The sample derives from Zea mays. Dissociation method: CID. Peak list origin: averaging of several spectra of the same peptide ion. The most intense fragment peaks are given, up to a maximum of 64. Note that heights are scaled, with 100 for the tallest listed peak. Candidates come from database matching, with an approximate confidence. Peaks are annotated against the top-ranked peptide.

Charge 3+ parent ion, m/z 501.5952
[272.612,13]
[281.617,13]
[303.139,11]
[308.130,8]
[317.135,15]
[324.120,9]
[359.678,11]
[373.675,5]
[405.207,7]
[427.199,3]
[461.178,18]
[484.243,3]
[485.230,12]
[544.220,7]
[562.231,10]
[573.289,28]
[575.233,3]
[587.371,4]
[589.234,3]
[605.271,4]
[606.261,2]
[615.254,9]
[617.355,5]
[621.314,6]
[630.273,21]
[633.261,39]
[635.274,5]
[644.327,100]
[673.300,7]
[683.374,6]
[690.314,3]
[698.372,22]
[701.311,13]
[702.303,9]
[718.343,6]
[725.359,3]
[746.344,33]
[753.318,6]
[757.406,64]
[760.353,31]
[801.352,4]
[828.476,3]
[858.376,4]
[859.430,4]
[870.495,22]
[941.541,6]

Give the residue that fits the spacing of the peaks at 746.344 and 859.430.
Difference 113.086, in line with leucine or isoleucine (L/I) (residue mass 113.084).

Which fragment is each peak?
m/z 405.21: y3
m/z 573.29: y5
m/z 644.33: y6
m/z 757.41: y7
m/z 870.50: y8
m/z 941.54: y9
m/z 324.12: b3
m/z 461.18: b4
m/z 562.23: b5
m/z 281.62: b5²⁺
m/z 633.26: b6
m/z 317.14: b6²⁺
m/z 746.34: b7
m/z 373.68: b7²⁺
m/z 859.43: b8
m/z 484.24: y4-H2O
m/z 485.23: y4-NH3
m/z 544.22: b5-H2O
m/z 272.61: b5-H2O²⁺
m/z 615.25: b6-H2O
m/z 308.13: b6-H2O²⁺
m/z 605.27: a6
m/z 718.34: a7

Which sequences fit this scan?
#1 HADHTAILAAPETR (0.99)

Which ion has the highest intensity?
At m/z 644.327 the ion is y6, which denotes the last 6 residues (AAPETR), charge 1+.

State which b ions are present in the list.
b3, b4, b5, b6, b7 and b8.

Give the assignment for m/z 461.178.
The peak at m/z 461.178 is b4: the first 4 residues (HADH), charge 1+.

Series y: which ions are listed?
y3, y5, y6, y7, y8 and y9.